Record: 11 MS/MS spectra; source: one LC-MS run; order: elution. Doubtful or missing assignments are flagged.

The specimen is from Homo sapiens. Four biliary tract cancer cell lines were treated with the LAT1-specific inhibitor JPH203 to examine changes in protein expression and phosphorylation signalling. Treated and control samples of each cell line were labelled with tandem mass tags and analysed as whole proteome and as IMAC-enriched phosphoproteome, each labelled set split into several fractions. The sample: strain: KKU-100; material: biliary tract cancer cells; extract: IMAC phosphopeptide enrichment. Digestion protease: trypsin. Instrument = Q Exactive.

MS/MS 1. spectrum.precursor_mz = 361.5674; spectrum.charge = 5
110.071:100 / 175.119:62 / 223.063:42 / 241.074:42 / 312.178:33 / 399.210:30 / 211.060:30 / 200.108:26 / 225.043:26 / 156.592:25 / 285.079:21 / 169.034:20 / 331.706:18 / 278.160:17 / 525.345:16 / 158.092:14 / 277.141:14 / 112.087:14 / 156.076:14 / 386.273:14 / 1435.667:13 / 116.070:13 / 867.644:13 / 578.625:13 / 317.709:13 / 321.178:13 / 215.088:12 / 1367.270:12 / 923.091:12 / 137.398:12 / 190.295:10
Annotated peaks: 175.119 -> y1 +R | 312.178 -> y2 +H | 156.592 -> y2^2 | 399.210 -> y3 +S | 200.108 -> y3^2 | 386.273 -> b1 +[+229.1629]-R | 158.092 -> y1-NH3 | 525.345 -> b2-NH3 | 331.706 -> b3-NH3^2 | 110.071 -> imm. H | 112.087 -> imm. R-NH3
Rank 1: [+229.1629]-RRHES[+79.9663]EEGDSHR
Estimated confidence: fairly high, 85%
Alternatives: none close
Modifications: a TMT 6/10/11-plex tag on the N-terminus and phosphorylation on S5
Precursor mass error: -0.3 ppm
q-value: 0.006
Protein match: Pre-mRNA 3'-end-processing factor FIP1 (FIP1L1, Q6UN15)
Taxon: Homo sapiens

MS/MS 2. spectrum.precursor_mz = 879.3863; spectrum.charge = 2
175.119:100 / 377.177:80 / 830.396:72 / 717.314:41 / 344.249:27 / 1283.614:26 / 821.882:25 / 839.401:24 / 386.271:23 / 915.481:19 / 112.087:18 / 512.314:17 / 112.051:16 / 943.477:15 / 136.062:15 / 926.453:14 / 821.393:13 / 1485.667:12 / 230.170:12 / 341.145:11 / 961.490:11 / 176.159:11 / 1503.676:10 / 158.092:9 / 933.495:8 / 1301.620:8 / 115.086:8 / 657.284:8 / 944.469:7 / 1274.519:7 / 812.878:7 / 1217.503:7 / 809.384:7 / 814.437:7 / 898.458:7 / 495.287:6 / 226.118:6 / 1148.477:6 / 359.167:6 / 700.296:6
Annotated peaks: 175.119 -> y1 +R | 377.177 -> y3 +SD | 717.314 -> y7 | 1148.477 -> y12 | 386.271 -> b1 +[+229.1629]-R | 158.092 -> y1-NH3 | 359.167 -> y3-H2O | 700.296 -> y7-NH3 | 1217.503 -> y13-H3PO4 | 1274.519 -> y14-H3PO4 | 512.314 -> b3-H3PO4 | 814.437 -> b7-H3PO4 | 943.477 -> b8-H3PO4 | 1283.614 -> b12-H3PO4 | 1485.667 -> b14-H3PO4 | 830.396 -> precursor-H3PO4^2 | 226.118 -> internal-PAG | 341.145 -> internal-PAGD | 112.087 -> imm. R-NH3 | 230.170 -> tag ion
Rank 1: [+229.1629]-RGS[+79.9663]ASGSEPAGDSDR
Estimated confidence: fairly high, 95%
Alternatives: none close
Modifications: a TMT 6/10/11-plex tag on the N-terminus and phosphorylation on S3
Precursor mass error: +0.0 ppm
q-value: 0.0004
Protein match: Biotin--protein ligase (HLCS, P50747)
Taxon: Homo sapiens

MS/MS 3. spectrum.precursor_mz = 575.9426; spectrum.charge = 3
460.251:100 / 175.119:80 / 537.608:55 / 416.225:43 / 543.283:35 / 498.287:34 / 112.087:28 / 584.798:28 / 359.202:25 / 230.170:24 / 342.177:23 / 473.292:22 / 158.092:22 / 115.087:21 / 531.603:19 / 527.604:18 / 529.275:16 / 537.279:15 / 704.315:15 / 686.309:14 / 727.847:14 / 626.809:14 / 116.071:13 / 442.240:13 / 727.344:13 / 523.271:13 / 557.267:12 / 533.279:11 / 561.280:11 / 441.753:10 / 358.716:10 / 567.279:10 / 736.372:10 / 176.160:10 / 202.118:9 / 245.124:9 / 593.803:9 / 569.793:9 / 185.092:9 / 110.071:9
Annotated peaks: 175.119 -> y1 +R | 359.202 -> y3 +PS | 460.251 -> y4 +T | 704.315 -> y6 +ED | 158.092 -> y1-NH3 | 245.124 -> y2-NH3 | 342.177 -> y3-NH3 | 442.240 -> y4-H2O | 557.267 -> y5-H2O | 686.309 -> y6-H2O | 498.287 -> b2-NH3 | 567.279 -> b7-H2O^2 | 584.798 -> b8-H3PO4^2 | 543.283 -> precursor-H3PO4^3 | 185.092 -> internal-PS | 112.087 -> imm. R-NH3 | 230.170 -> tag ion
Rank 1: [+229.1629]-ERPSS[+79.9663]REDTPSR
Estimated confidence: low, 45%
Alternatives: [+229.1629]-ERPS[+79.9663]SREDTPSR - very low, 35%; [+229.1629]-ERPSSREDT[+79.9663]PSR - very low, 10%
Positional isomers that this scan does not fully resolve.
Protein match: Tight junction protein 2 (TJP2, Q9UDY2)
Taxon: Homo sapiens

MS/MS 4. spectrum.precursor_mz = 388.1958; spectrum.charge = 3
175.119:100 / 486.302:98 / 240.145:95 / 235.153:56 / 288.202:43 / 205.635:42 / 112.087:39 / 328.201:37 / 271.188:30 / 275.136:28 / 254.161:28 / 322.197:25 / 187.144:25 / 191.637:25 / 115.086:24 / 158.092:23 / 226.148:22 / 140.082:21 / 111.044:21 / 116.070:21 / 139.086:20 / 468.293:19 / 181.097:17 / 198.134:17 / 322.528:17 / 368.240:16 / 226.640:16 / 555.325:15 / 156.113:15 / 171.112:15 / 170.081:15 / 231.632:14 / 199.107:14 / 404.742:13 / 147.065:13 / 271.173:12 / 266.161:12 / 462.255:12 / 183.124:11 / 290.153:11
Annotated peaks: 175.119 -> y1 +R | 288.202 -> y2 +I | 158.092 -> y1-NH3 | 271.173 -> y2-NH3 | 462.255 -> b2-H3PO4 | 112.087 -> imm. R-NH3
Rank 1: [+229.1629]-YS[+79.9663]SDLIR
Estimated confidence: low, 55%
Alternatives: [+229.1629]-YSS[+79.9663]DLIR - very low, 35%
Positional isomers that this scan does not fully resolve.
Protein match: Zinc finger protein 333 (ZNF333, Q96JL9)
Taxon: Homo sapiens

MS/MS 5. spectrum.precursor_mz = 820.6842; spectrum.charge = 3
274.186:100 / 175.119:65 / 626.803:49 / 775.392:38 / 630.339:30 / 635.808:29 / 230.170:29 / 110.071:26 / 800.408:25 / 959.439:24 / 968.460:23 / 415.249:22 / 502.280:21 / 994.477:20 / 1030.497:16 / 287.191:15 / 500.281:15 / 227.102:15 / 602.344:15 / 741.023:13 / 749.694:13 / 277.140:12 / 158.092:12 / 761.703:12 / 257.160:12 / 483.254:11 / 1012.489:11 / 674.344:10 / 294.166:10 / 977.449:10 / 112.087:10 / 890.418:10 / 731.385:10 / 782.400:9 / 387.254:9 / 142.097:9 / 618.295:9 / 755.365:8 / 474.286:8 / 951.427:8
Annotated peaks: 175.119 -> y1 +R | 274.186 -> y2 +V | 500.281 -> y4 +PE | 674.344 -> y6 +SS | 775.392 -> y7 +T | 890.418 -> y8 +D | 287.191 -> b1 +[+229.1629]-G | 415.249 -> b2 +Q | 502.280 -> b3 +S | 630.339 -> b4 +Q | 731.385 -> b5 +T | 158.092 -> y1-NH3 | 257.160 -> y2-NH3 | 483.254 -> y4-NH3 | 959.439 -> y9-H3PO4 | 626.803 -> y11-H3PO4^2 | 800.408 -> b6-H3PO4 | 1012.489 -> b8-H3PO4 | 387.254 -> a2 | 474.286 -> a3 | 602.344 -> a4 | 227.102 -> internal-PE | 294.166 -> internal-HR | 110.071 -> imm. H | 112.087 -> imm. R-NH3 | 230.170 -> tag ion
Rank 1: [+229.1629]-GQSQTS[+79.9663]PDHRS[+79.9663]DTSSPEVR
Estimated confidence: high, 98%
Alternatives: none close
Modifications: a TMT 6/10/11-plex tag on the N-terminus, phosphorylation on S6 and phosphorylation on S11
Precursor mass error: -0.4 ppm
Protein match: Serine/arginine repetitive matrix protein 2 (SRRM2, Q9UQ35)
Taxon: Homo sapiens

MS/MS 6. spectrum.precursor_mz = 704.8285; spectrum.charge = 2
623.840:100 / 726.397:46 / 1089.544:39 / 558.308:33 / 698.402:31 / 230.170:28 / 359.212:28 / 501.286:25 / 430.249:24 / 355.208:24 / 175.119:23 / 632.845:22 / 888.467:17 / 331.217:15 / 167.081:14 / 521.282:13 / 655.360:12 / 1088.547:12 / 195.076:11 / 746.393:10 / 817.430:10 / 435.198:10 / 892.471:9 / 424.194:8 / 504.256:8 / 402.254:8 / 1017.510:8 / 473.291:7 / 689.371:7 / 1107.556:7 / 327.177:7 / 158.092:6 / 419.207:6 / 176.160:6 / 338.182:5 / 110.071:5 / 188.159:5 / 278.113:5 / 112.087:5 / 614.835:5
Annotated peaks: 175.119 -> y1 +R | 419.207 -> y3 +PM[+15.9949] | 359.212 -> b1 +[+229.1629]-E | 430.249 -> b2 +A | 501.286 -> b3 +A | 558.308 -> b4 +G | 655.360 -> b5 +P | 726.397 -> b6 +A | 158.092 -> y1-NH3 | 355.208 -> y3-CH4SO | 892.471 -> b8-H3PO4 | 331.217 -> a1 | 402.254 -> a2 | 473.291 -> a3 | 698.402 -> a6 | 112.087 -> imm. R-NH3 | 230.170 -> tag ion
Rank 1: [+229.1629]-EAAGPAPS[+79.9663]PM[+15.9949]R
Estimated confidence: high, 99%
Alternatives: none close
Modifications: a TMT 6/10/11-plex tag on the N-terminus, phosphorylation on S8 and oxidation on M10
Precursor mass error: +0.3 ppm
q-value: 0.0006
Protein match: Cell division cycle protein 20 homolog (CDC20, Q12834)
Taxon: Homo sapiens

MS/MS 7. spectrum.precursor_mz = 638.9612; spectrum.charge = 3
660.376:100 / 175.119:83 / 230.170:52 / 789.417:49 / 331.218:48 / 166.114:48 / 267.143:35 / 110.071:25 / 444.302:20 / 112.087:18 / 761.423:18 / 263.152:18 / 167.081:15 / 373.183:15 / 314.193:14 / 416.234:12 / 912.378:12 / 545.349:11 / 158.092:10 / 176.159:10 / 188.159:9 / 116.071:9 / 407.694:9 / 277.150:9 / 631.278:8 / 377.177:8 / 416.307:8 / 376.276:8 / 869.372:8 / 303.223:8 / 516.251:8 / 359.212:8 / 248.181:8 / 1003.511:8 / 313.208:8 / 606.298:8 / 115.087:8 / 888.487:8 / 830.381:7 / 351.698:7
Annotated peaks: 175.119 -> y1 +R | 166.114 -> y2^2 +R | 267.143 -> y4^2 +SD | 373.183 -> y6^2 +PD | 331.218 -> b1 +[+229.1629]-T | 444.302 -> b2 +L | 545.349 -> b3 +T | 660.376 -> b4 +D | 789.417 -> b5 +E | 888.487 -> b6 +V | 158.092 -> y1-NH3 | 313.208 -> y2-H2O | 314.193 -> y2-NH3 | 516.251 -> y4-NH3 | 631.278 -> y5-NH3 | 407.694 -> y7-H3PO4^2 | 303.223 -> a1 | 416.307 -> a2 | 761.423 -> a5 | 112.087 -> imm. R-NH3 | 230.170 -> tag ion
Rank 1: [+229.1629]-TLTDEVNS[+79.9663]PDSDRR at M+1
Estimated confidence: fairly high, 90%
Alternatives: none close
Modifications: a TMT 6/10/11-plex tag on the N-terminus and phosphorylation on S8

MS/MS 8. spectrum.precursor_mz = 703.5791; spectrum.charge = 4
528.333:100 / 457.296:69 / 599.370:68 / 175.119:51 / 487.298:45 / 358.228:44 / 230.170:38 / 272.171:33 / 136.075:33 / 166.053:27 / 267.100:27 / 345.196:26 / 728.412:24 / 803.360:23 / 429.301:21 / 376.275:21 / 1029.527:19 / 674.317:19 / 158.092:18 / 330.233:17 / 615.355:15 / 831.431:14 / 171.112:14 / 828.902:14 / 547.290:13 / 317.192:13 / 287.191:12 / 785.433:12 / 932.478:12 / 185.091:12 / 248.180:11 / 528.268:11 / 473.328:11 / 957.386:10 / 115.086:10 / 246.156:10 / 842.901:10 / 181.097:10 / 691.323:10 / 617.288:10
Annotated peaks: 175.119 -> y1 +R | 246.156 -> y2 +A | 317.192 -> y3 +A | 487.298 -> y5 +GL | 615.355 -> y6 +Q | 831.431 -> y8 +ES | 932.478 -> y9 +T | 1029.527 -> y10 +P | 287.191 -> b1 +[+229.1629]-G | 358.228 -> b2 +A | 457.296 -> b3 +V | 528.333 -> b4 +A | 599.370 -> b5 +A | 728.412 -> b6 +E | 785.433 -> b7 +G | 158.092 -> y1-NH3 | 842.901 -> b15-H3PO4^2 | 330.233 -> a2 | 429.301 -> a3 | 171.112 -> internal-AV | 230.170 -> tag ion
Rank 1: [+229.1629]-GAVAAEGAS[+79.9663]DTEREEPTESQGLAAR
Estimated confidence: medium, 65%
Alternatives: [+229.1629]-GAVAAEGASDT[+79.9663]EREEPTESQGLAAR - very low, 30%
Positional isomers that this scan does not fully resolve.
Protein match: PHD and RING finger domain-containing protein 1 (PHRF1, Q9P1Y6)
Taxon: Homo sapiens

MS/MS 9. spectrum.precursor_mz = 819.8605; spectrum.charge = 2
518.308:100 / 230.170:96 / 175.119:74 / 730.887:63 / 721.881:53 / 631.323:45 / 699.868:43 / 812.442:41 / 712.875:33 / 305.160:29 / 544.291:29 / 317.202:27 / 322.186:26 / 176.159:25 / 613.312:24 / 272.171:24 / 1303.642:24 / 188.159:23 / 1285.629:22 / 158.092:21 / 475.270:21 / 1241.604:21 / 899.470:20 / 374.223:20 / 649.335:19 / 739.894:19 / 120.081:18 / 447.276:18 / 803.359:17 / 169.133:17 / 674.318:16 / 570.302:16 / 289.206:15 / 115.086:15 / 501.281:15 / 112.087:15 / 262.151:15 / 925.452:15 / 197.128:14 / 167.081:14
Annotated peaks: 175.119 -> y1 +R | 322.186 -> y2 +F | 518.308 -> y4 +PV | 317.202 -> b1 +[+229.1629]-S | 374.223 -> b2 +G | 475.270 -> b3 +T | 158.092 -> y1-NH3 | 305.160 -> y2-NH3 | 501.281 -> y4-NH3 | 812.442 -> y7-H3PO4 | 899.470 -> y8-H3PO4 | 544.291 -> b4-H3PO4 | 631.323 -> b5-H3PO4 | 289.206 -> a1 | 447.276 -> a3 | 169.133 -> internal-PV-CO | 197.128 -> internal-PV | 112.087 -> imm. R-NH3 | 120.081 -> imm. F | 230.170 -> tag ion
Rank 1: [+229.1629]-SGTS[+79.9663]SPQS[+79.9663]PVFR
Estimated confidence: medium, 80%
Alternatives: [+229.1629]-SGTSS[+79.9663]PQS[+79.9663]PVFR - very low, 20%
Positional isomers that this scan does not fully resolve.
Protein match: Actin filament-associated protein 1 (AFAP1, Q8N556)
Taxon: Homo sapiens

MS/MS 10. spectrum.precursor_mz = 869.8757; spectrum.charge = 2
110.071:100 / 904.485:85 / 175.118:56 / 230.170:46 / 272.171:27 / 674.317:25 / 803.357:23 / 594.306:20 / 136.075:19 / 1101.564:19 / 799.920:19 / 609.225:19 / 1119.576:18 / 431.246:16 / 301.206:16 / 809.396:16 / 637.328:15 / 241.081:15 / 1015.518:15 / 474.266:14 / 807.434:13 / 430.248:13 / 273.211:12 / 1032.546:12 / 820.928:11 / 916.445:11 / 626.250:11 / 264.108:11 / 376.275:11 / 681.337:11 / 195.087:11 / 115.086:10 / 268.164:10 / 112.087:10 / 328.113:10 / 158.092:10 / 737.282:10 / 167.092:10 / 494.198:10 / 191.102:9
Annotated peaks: 175.118 -> y1 +R | 474.266 -> y4 +GIE | 637.328 -> y5 +Y | 807.434 -> y7 +GL | 904.485 -> y8 +P | 1032.546 -> y9 +Q | 1119.576 -> y10 +S | 158.092 -> y1-NH3 | 1015.518 -> y9-NH3 | 1101.564 -> y10-H2O | 241.081 -> b2-H3PO4 | 328.113 -> b3-H3PO4 | 609.225 -> b6-H3PO4 | 737.282 -> b7-H3PO4 | 167.092 -> internal-GH-CO | 195.087 -> internal-GH | 268.164 -> internal-PGL | 110.071 -> imm. H | 112.087 -> imm. R-NH3 | 136.075 -> imm. Y
Rank 1: [+42.0106]-S[+79.9663]ESGHSQPGLYGIER
Estimated confidence: medium, 65%
Alternatives: [+42.0106]-SES[+79.9663]GHSQPGLYGIER - very low, 25%; [+42.0106]-SESGHS[+79.9663]QPGLYGIER - very low, 5%
Positional isomers that this scan does not fully resolve.
Protein match: Nonsense-mediated mRNA decay factor SMG9 (SMG9, Q9H0W8)
Taxon: Homo sapiens

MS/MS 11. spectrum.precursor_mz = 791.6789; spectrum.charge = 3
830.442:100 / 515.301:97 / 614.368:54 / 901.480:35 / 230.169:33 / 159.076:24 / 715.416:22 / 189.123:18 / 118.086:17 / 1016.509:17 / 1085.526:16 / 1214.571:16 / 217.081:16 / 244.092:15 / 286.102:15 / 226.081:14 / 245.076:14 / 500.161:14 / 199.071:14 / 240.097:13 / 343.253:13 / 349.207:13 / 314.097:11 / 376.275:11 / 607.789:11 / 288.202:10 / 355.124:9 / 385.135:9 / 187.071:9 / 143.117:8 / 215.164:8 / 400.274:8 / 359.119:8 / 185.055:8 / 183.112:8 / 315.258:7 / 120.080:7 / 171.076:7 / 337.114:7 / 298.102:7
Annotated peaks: 118.086 -> y1 +V | 189.123 -> y2 +A | 343.253 -> b1 +[+229.1629]-L | 400.274 -> b2 +G | 515.301 -> b3 +D | 614.368 -> b4 +V | 715.416 -> b5 +T | 830.442 -> b6 +D | 901.480 -> b7 +A | 1016.509 -> b8 +D | 1085.526 -> b9-H3PO4 | 1214.571 -> b10-H3PO4 | 315.258 -> a1 | 159.076 -> internal-SA | 187.071 -> internal-DA | 199.071 -> internal-TD-H2O | 217.081 -> internal-TD | 226.081 -> internal-EN-H2O | 244.092 -> internal-EN | 245.076 -> internal-DE | 359.119 -> internal-DEN | 230.169 -> tag ion
Rank 1: [+229.1629]-LGDVTDADS[+79.9663]EADENEQVSAV
Estimated confidence: high, 98%
Alternatives: none close
Modifications: a TMT 6/10/11-plex tag on the N-terminus and phosphorylation on S9
Precursor mass error: +1.7 ppm
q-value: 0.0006
Protein match: Rap guanine nucleotide exchange factor 6 (RAPGEF6, Q8TEU7)
Taxon: Homo sapiens